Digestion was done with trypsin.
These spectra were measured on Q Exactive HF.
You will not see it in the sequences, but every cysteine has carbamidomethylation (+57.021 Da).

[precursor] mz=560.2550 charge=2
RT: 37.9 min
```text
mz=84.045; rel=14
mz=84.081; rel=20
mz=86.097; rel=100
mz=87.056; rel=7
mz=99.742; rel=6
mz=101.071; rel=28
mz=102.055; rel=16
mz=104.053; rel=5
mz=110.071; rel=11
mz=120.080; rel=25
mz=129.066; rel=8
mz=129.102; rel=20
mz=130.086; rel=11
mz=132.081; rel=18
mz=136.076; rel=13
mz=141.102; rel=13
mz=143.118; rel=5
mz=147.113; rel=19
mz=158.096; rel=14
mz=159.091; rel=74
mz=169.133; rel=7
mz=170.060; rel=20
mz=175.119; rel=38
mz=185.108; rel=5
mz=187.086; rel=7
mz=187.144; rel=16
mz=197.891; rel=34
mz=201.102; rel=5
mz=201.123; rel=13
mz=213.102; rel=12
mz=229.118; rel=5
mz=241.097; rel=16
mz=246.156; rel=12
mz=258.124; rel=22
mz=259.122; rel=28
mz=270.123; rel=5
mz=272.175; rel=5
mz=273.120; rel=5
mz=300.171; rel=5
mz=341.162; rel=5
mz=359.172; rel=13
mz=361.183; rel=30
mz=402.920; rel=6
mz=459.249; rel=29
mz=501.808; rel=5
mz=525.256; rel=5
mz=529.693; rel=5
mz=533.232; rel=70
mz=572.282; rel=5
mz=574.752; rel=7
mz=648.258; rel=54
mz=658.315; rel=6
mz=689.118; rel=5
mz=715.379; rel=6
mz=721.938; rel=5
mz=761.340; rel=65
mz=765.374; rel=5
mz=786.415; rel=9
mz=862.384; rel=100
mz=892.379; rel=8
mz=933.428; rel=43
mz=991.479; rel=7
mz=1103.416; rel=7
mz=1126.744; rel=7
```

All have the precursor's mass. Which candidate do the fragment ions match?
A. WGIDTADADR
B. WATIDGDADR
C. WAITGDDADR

B

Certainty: firm
Fragment matches:
y1	175.119
y3	361.183
y5	533.232
y6	648.258
y7	761.340
y8	862.384
y9	933.428
b2	258.124
b3	359.172
y2-17	273.120
b3-18	341.162
int(ID-28)	201.123
int(ID)	229.118
imm. L/I	86.097
imm. W	159.091